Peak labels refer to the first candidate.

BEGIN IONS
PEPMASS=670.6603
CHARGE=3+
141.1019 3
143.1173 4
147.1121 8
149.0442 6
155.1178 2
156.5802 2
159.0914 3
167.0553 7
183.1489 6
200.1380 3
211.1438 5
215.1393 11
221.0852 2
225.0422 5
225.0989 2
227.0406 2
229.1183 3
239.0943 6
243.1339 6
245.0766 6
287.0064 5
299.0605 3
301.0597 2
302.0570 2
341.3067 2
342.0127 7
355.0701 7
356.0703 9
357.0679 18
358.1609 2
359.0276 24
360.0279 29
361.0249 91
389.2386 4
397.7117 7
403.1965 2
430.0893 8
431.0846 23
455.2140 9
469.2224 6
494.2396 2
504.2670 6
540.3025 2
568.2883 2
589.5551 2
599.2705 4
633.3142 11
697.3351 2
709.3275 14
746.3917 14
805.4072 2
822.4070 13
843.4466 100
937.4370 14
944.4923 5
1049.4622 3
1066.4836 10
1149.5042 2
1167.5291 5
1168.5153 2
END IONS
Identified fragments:
147.1121: y1 +K
389.2386: y3 +LE
504.2670: y4 +D
633.3142: y5 +E
746.3917: y6 +I
843.4466: y7 +P
944.4923: y8 +T
494.2396: b5
709.3275: b7 +TN
822.4070: b8 +I
937.4370: b9 +D
469.2224: b9^2
1066.4836: b10 +E
1167.5291: b11 +T
403.1965: b8-17^2
1049.4622: b10-17
1149.5042: b11-18
358.1609: IDE internal
455.2140: PIED internal
Best hit: AGIDHTNIDETPIEDLEK (confidence 99%)
Calculated monoisotopic mass: 2008.9589 Da
Mass error: +0.1 ppm
Matched intensity: 41%
Bonds covered: 11 of 17
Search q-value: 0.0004
From protein: Uncharacterized protein (SAMN05444388_10628, A0A1M5PS38)
Location: 160-177
Organism: Flavobacterium johnsoniae
Residues the ladder does not order: A1-H5, T6-N7, L16-E17

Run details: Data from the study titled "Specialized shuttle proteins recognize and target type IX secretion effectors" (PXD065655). Species of origin: Flavobacterium johnsoniae. The sample: strain: CJ1827 (streptomycin-resistant derivative of ATCC 17061); material: cell lysate; medium: Casitone Yeast Extract (CYE); extract: anti-GFP co-immunoprecipitation after DSSO cross-linking. Peptides were generated by digestion with trypsin. MS used: Q Exactive Plus. The software merged each recognised isotope cluster into one peak at charge 1.